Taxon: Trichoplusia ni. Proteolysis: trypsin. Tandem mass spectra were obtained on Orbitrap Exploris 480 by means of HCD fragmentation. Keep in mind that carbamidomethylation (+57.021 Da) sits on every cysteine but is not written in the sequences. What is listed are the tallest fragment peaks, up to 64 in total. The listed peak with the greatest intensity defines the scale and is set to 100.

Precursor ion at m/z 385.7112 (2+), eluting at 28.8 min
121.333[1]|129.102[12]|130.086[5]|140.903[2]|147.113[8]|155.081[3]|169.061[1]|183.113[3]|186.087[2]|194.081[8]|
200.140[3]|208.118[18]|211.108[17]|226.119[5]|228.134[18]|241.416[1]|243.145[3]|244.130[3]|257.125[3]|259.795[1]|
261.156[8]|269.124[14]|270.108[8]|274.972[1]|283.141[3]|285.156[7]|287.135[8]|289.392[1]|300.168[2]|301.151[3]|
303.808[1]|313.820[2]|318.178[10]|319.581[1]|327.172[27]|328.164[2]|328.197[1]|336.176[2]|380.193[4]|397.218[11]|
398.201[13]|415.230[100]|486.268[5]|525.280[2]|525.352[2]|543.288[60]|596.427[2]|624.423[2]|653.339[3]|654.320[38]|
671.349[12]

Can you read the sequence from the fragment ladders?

Given a precursor m/z of 385.7112 and a charge of 2+, the neutral mass equals 769.408 Da.

y series, read from the C-terminus, starting from water plus a proton (19.018):
y1 147.113: +128.095 = K
y2 261.156: +114.043 = N
y3 318.178: +57.022 = G
y4 415.230: +97.052 = P
y5 486.268: +71.038 = A
y6 543.288: +57.020 = G
y7 671.349: +128.061 = Q
MH+ minus the last y ion: 99.07 = V

Series: b; read from: N-terminus; start: a proton (1.007):
b2 228.134: +227.127 = tentatively A + R, or L/I + N, or Q + V, order unknown
b3 285.156: +57.022 = G

The peptide assignment is VQGAPGNK, for which the calculated mass is 769.408 Da.

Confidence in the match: secure
Explained peaks: {"y(4)": 415.230, "y(6)": 543.288, "y(7)-NH3": 654.320, "b(2)": 228.134, "y(4)^2+": 208.118, "b(2)-NH3": 211.108, "internal-PGN": 269.124, "y(4)-NH3": 398.201, "y(1)-H2O": 129.102, "y(7)": 671.349, "y(4)-H2O": 397.218, "y(3)": 318.178, "y(1)": 147.113, "y(2)": 261.156, "b(3)": 285.156, "y(5)": 486.268, "internal-GAP": 226.119, "y(1)-NH3": 130.086, "y(2)-NH3": 244.130, "y(2)-H2O": 243.145, "internal-QGA": 257.125, "internal-PG": 155.081, "a(2)": 200.140, "internal-GAPG": 283.141, "y(3)-NH3": 301.151, "y(7)^2+": 336.176, "internal-QG": 186.087, "y(3)-H2O": 300.168}